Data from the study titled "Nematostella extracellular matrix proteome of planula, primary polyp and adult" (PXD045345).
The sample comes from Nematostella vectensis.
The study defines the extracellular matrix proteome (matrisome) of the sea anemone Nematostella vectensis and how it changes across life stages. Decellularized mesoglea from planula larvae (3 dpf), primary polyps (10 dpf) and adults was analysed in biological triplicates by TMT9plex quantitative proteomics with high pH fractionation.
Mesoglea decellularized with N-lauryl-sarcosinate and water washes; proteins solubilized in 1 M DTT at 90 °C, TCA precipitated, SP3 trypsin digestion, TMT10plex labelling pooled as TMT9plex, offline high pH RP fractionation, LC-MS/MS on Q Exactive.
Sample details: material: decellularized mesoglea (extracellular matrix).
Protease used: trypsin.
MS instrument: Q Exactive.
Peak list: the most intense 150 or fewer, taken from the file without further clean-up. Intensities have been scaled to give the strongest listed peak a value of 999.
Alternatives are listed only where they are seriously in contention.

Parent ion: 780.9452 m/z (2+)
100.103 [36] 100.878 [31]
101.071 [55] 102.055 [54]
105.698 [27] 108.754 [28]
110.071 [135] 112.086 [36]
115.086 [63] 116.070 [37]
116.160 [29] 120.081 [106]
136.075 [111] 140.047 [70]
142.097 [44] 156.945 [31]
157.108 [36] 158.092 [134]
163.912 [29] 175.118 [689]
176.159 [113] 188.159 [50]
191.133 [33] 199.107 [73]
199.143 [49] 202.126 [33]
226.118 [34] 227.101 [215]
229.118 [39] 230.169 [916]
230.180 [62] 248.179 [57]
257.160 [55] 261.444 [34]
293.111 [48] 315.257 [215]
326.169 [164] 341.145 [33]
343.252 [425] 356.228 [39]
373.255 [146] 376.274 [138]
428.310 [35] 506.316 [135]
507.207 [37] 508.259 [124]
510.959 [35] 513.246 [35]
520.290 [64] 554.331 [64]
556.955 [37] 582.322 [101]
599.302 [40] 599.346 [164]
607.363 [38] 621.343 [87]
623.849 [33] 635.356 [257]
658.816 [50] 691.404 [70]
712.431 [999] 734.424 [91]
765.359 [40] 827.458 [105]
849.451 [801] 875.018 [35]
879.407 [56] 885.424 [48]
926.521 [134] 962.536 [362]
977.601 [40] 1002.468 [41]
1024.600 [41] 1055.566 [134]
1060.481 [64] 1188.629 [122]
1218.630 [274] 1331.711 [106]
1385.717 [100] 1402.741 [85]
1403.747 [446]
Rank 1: [TMT6plex]-LYEVDIPEVVR
Confidence: 99%
Lower-ranked matches: nothing close
PTMs: a TMT 6/10/11-plex tag on the N-terminus
Molecular formula: C69[13C]4H118N15[15N]O21
Theoretical neutral mass: 1559.8762 Da
Explained intensity: 70%
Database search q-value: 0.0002
From protein: L-type lectin-like domain-containing protein (NEMVEDRAFT_v1g82673, A7RII2)
Residues: 246-256
Measured neutral mass: 1559.876 Da
Fragment ions: imm E 102.055 | imm R-NH3 112.086 | imm Y 136.075 | y1-H2O 157.108 | y1-NH3 158.092 | y1 175.118 | int(PE-CO) 199.107 | int(VV) 199.143 | int(PE) 227.101 | int(EV) 229.118 | whole tag 230.169 | y2-NH3 257.160 | int(YE) 293.111 | a1 315.257 | int(DIP) 326.169 | b1 343.252 | y3-NH3 356.228 | y3 373.255 | b2 506.316 | int(YEVD) 507.207 | y5-NH3 582.322 | y5 599.346 | a3 607.363 | b3 635.356 | y6 712.431 | b4 734.424 | y7 827.458 | b5 849.451 | y8 926.521 | b6 962.536 | y9 1055.566 | b8 1188.629 | y10 1218.630